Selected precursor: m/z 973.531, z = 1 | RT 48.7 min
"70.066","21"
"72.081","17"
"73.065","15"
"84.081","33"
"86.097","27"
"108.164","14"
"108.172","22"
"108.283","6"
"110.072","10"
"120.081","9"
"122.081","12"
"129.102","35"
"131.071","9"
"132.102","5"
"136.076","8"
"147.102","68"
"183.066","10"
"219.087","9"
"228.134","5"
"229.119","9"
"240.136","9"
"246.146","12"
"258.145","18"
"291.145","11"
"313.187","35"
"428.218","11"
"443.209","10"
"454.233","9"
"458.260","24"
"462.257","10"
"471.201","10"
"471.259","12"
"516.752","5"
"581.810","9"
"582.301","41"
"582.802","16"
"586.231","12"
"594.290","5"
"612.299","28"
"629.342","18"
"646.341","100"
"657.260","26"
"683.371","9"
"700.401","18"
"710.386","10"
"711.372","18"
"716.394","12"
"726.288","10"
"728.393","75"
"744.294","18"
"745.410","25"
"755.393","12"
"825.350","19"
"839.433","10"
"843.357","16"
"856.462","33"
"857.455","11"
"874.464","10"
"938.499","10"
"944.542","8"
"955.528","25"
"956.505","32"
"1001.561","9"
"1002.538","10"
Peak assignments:
246.146 y2+ +QV
716.394 y7+
258.145 b2+ +KE
458.260 b4+ +SI
728.393 b7+ +GNV
228.134 y2-H2O+
612.299 b6-NH3+
710.386 b7-H2O+
711.372 b7-NH3+
839.433 b8-NH3+
700.401 a7+
955.528 precursor-H2O+
956.505 precursor-NH3+
72.081 immonium V
84.081 immonium K-NH3
86.097 immonium L/I
Call: KESIGNVQV (confidence 99%)
PTMs: none | Molecular formula: C41H72N12O15 | Cleavages seen: 3 of 8 | Species: Homo sapiens | Precursor neutral mass: 972.524 Da

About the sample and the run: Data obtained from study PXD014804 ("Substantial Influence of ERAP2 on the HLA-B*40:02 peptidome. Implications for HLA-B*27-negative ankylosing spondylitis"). The specimen is from Homo sapiens. Sample details: strain: HMy2.C1R transfected with HLA-B*40:02; material: B lymphoblastoid cells; extract: HLA class I-bound peptides (W6/32 immunoaffinity, acid elution). Digestion enzyme: none used. Peptides were fragmented with HCD and the spectra were recorded on Q Exactive.